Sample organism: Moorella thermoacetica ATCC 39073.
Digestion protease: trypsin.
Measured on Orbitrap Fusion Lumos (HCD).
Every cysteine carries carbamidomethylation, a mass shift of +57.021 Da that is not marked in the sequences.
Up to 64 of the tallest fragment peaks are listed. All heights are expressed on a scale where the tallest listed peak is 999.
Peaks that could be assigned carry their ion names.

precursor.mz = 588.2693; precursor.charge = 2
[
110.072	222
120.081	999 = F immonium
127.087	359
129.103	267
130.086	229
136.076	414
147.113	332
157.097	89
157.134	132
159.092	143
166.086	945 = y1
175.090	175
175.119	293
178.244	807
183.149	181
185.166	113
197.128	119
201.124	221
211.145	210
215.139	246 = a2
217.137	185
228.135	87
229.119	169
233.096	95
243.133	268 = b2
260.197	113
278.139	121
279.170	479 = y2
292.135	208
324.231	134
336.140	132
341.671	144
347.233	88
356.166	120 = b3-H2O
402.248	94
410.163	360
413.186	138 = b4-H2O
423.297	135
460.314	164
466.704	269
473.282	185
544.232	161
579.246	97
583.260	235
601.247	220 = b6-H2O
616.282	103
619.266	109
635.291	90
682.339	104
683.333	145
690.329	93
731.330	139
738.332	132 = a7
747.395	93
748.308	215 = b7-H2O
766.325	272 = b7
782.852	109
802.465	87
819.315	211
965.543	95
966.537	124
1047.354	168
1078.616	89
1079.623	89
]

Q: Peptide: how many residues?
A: Peptide length = 10 residues.

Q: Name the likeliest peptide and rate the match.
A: ELMGMGFMLF (confidence 99%)

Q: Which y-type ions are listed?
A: y1 and y2.

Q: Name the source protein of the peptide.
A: Carbon monoxide dehydrogenase/acetyl-CoA synthase subunit alpha (P27988), residues 175 to 184; number of other genes with the same peptide: 1.

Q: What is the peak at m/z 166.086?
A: That peak, m/z 166.086, is y1: the last residue (F), charge 1+.